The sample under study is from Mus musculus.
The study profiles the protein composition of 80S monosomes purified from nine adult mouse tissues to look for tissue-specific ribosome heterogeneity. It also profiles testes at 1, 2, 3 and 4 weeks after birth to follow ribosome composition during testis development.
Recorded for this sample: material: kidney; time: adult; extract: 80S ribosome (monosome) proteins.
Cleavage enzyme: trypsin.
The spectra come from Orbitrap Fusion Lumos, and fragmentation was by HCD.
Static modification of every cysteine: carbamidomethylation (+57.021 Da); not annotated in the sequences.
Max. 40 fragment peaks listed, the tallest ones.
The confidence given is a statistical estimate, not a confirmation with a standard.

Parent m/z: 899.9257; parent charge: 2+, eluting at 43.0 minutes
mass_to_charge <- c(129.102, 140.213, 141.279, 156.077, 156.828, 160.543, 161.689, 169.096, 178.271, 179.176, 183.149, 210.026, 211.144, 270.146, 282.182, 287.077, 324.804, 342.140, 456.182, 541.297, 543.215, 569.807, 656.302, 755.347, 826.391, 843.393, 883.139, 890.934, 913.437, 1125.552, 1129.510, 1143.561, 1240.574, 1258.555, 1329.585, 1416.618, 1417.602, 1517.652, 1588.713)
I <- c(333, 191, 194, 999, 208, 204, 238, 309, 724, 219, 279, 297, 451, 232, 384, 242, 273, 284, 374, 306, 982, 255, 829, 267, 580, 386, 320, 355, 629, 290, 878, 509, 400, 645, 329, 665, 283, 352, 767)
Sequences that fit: {"LPATSAESESAVISNGEH": "99%"}
Cleavages seen: 14 of 17
Protein: Hydroxymethylglutaryl-CoA synthase, cytoplasmic (Hmgcs1, Q8JZK9)
Residues: 503-520
Protein's organism: Mus musculus
Measured neutral mass: 1797.837 Da
Order taken from the database: S8-E9, A11-V12, G16-E17
Labelled peaks: 156.08: y(1), 543.22: y(5), 1129.51: y(11), 656.30: y(6), 1588.71: y(16), 1416.62: y(14), 1258.56: y(12), 913.44: y(9), 826.39: y(8), 1143.56: b(12), 211.14: b(2), 843.39: y(17)^2, 282.18: b(3), 456.18: y(4), 890.93: parent-18^2, 1517.65: y(15), 1329.59: y(13), 169.10: int PA, 541.30: b(6), 1125.55: b(12)-18, 342.14: y(3), 183.15: a(2), 270.15: int PAT